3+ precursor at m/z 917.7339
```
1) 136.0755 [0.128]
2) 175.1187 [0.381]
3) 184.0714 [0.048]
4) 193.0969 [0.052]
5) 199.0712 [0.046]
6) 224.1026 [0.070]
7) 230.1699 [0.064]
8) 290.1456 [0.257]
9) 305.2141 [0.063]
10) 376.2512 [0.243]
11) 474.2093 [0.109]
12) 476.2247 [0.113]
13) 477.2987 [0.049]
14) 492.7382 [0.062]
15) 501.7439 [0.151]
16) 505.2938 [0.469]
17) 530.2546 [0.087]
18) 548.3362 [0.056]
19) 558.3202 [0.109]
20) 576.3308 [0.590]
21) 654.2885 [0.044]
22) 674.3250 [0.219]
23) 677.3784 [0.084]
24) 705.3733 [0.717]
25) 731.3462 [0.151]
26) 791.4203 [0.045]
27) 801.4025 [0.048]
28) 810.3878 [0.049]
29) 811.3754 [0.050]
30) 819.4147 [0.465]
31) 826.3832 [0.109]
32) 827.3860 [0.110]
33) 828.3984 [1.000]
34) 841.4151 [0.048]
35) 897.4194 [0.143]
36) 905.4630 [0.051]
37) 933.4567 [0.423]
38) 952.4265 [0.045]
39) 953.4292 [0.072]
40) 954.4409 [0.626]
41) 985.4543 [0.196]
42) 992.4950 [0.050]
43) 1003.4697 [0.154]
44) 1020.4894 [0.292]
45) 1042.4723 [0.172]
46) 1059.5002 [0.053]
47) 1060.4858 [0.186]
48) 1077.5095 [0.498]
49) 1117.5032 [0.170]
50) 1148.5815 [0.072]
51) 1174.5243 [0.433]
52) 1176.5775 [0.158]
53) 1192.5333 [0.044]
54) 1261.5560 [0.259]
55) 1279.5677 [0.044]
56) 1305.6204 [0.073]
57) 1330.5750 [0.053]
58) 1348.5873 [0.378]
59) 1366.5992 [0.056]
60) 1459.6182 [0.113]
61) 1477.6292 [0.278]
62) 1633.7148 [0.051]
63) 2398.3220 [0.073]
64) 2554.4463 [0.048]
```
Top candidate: (+304.21)-AEAENNSGVESSGYGS(+79.97)PGPTWDR
Probability: 99%
Mods: a TMTpro tag on the N-terminus and phosphorylation on S16
Error: +0.6 ppm
Share of listed intensity explained: 84%
Cleavages seen: 16 of 22
Order not fixed by the main ion series: S11-S16, P19-T20
Fragment assignments: [(175.1187, "y1"), (290.1456, "y2"), (476.2247, "y3"), (674.3250, "y5"), (731.3462, "y6"), (828.3984, "y7"), (376.2512, "b1"), (505.2938, "b2"), (576.3308, "b3"), (705.3733, "b4"), (819.4147, "b5"), (933.4567, "b6"), (1020.4894, "b7"), (1077.5095, "b8"), (1176.5775, "b9"), (1305.6204, "b10"), (810.3878, "y7-H2O"), (811.3754, "y7-NH3"), (897.4194, "y8-H3PO4"), (954.4409, "y9-H3PO4"), (1117.5032, "y10-H3PO4"), (1174.5243, "y11-H3PO4"), (1261.5560, "y12-H3PO4"), (1348.5873, "y13-H3PO4"), (1477.6292, "y14-H3PO4"), (1633.7148, "y16-H3PO4"), (558.3202, "b3-H2O"), (801.4025, "b5-H2O"), (1003.4697, "b7-NH3"), (1059.5002, "b8-H2O"), (1060.4858, "b8-NH3"), (477.2987, "a2"), (548.3362, "a3"), (677.3784, "a4"), (791.4203, "a5"), (905.4630, "a6"), (992.4950, "a7"), (1148.5815, "a9"), (654.2885, "int PGPTWD"), (136.0755, "imm Y"), (305.2141, "intact tag")]

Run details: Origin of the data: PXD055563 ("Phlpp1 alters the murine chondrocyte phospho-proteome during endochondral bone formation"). Origin (species): Mus musculus. Experimental condition: material: chondrocytes; extract: phosphopeptide enriched (Fe-NTA); fraction: 03. Protease used: trypsin. Measurements were performed with Orbitrap Fusion Lumos as the instrument.